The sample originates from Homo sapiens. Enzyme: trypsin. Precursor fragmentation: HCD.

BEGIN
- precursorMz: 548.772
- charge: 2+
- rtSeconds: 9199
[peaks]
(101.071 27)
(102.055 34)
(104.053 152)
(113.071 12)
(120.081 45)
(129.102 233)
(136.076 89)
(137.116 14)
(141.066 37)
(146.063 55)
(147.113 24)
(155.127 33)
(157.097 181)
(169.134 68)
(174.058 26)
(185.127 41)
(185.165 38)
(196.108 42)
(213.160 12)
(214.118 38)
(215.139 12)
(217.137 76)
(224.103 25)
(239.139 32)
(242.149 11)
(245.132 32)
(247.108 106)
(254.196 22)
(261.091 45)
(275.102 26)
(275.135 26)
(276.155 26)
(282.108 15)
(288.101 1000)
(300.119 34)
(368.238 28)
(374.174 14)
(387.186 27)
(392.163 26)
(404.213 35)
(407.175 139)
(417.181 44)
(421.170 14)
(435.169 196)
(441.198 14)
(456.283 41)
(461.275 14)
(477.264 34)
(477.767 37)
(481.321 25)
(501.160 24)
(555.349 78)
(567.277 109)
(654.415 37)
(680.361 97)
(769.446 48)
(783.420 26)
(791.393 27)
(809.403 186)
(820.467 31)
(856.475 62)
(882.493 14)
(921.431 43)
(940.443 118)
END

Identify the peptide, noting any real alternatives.
(+43.01)-LMEIYQEK - 0.99

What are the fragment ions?
imm Q = 101.071; imm E = 102.055; imm M = 104.053; a1 = 129.102; imm Y = 136.076; y1 = 147.113; b1 = 157.097; y4-H2O²⁺ = 275.135; y2 = 276.155; int. MEI = 374.174; y3-NH3 = 387.186; y3 = 404.213; b3 = 417.181; int. YQE = 421.170; y4 = 567.277; y5 = 680.361; y6-H2O = 791.393; y6 = 809.403; y7 = 940.443

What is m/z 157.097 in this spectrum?
m/z 157.097 is b1: the first residue (L), charge 1+.

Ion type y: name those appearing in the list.
y1, y2, y3, y4, y5, y6 and y7.